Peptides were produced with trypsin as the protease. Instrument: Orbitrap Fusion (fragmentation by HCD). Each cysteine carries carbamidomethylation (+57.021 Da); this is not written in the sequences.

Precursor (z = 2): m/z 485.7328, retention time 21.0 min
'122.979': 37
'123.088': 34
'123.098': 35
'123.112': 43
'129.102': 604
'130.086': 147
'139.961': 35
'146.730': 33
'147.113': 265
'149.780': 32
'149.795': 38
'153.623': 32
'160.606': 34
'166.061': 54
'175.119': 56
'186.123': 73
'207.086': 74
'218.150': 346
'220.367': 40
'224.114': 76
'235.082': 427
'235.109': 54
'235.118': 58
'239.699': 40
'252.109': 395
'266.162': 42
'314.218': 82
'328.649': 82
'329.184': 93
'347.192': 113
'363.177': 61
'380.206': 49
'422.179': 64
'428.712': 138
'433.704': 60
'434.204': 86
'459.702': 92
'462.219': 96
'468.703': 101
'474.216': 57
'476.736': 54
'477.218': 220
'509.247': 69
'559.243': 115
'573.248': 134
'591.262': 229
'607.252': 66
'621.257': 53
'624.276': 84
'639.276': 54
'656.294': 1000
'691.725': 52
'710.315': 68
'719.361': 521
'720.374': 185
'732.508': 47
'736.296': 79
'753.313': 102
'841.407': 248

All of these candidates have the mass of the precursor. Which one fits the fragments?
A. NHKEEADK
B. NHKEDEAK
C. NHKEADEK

B, i.e. NHKEDEAK. Matching the b and y ions to the spectrum gives 8 for A, 12 for B and 8 for C.

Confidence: near certain
Assignments: y(1)-H2O (129.102), y(1)-NH3 (130.086), y(1) (147.113), y(2) (218.150), a(2) (224.114), b(2)-NH3 (235.082), b(2) (252.109), int(HK) (266.162), y(3)-H2O (329.184), y(3) (347.192), b(3)-NH3 (363.177), b(3) (380.206), y(7)++ (428.712), y(4) (462.219), prec-NH3++ (477.218), b(4) (509.247), y(5)-H2O (573.248), y(5) (591.262), b(5)-NH3 (607.252), b(5) (624.276), y(6) (719.361), b(6)-NH3 (736.296), b(6) (753.313)
Probable second peptide in the scan: KGKPHCSR, 2+, precursor 485.26. Ions: y(1) (175.119), b(2) (186.123), b(3) (314.218), y(3) (422.179), y(4) (559.243), y(5) (656.294), y(7) (841.407)